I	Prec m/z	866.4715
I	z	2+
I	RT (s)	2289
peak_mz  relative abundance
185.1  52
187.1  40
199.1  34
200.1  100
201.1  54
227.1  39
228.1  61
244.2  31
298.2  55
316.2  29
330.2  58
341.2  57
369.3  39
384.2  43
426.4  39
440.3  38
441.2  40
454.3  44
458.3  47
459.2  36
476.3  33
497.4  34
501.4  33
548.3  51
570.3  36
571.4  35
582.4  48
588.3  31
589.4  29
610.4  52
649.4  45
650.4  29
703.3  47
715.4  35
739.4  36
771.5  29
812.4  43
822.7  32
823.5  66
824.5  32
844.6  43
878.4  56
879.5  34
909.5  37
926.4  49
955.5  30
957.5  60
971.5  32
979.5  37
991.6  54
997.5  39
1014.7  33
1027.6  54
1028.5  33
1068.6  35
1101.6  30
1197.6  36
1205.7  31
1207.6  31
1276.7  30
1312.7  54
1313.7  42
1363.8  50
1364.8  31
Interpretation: ALLASADVLTTSLEAEK
Est. probability: 0.99
Mods: none | Calculated mass: 1730.9302 Da | Precursor mass error: -1.0 ppm | Explained intensity: 20% | Backbone bonds with an ion: 10 of 16 | Neutral mass: 1730.928 Da
Peak assignments: 185.1 b2+, 298.2 b3+, 369.3 b4+, 476.3 y4+, 589.4 y5+, 878.4 y8+, 879.5 y8+ isotope, 955.5 b10+, 991.6 y9+, 1205.7 y11+, 1276.7 y12+, 1363.8 y13+, 1364.8 y13+ isotope

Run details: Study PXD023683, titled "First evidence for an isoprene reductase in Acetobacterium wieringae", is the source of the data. Conditions of this sample: organism: enrichment culture (Acetobacterium wieringae and Comamonas sp.); material: cells; medium: H2/bicarbonate minimal medium; treatment: isoprene; time: 10 days. The enzyme used for digestion was trypsin. Tandem mass spectra were obtained on Orbitrap Fusion Lumos by means of HCD fragmentation. Fragment tolerance: 0.5 m/z.